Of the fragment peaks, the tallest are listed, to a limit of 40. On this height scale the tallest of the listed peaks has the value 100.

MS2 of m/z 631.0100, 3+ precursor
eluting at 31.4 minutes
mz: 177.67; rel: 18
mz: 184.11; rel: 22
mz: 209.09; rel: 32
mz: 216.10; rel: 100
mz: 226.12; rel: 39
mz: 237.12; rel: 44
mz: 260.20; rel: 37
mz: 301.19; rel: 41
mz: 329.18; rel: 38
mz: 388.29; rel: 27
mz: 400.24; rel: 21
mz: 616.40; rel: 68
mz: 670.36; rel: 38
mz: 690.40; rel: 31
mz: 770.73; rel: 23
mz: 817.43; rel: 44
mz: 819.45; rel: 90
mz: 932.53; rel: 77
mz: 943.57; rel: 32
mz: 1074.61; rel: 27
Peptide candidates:
1) NKNEALFMNNVIDKIK	90%
Elemental formula: C83H139N23O25S; Monoisotopic mass: 1890.0033 Da; Mass error: +2.6 ppm; Intensity explained: 37%; Measured neutral mass: 1890.008 Da; Order not shown by the fragments: N1-L6, N9-V11, I12-D13, I15-K16
Annotation: 616.40 y5; 817.43 b7; 226.12 b2-NH3; 670.36 b6; 260.20 y2; 943.57 y8; 1074.61 y9; 388.29 y3
Likely interfering peptide: TGGLLEESTLIK, 2+, precursor 630.86. Ions: 216.10 b3; 329.18 b4; 819.45 y7; 932.53 y8

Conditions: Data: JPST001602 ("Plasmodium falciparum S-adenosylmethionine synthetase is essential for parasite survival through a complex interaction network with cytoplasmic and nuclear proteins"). Biotin labelling (50 µM); streptavidin bead enrichment; SP3 tryptic digestion; nanoLC on HSS-T3 C18 with a 40-min gradient; Orbitrap Exploris 480 positive-mode DDA Top10; label-free quantification in MaxQuant; three technical replicates. The sample: organism: Plasmodium falciparum; strain: NF54; extract: streptavidin pull-down of biotinylated proteins; method: nanoLC-MS/MS Orbitrap Exploris 480 DDA positive mode. Digestion was done with trypsin. The technique used to fragment the peptides was HCD.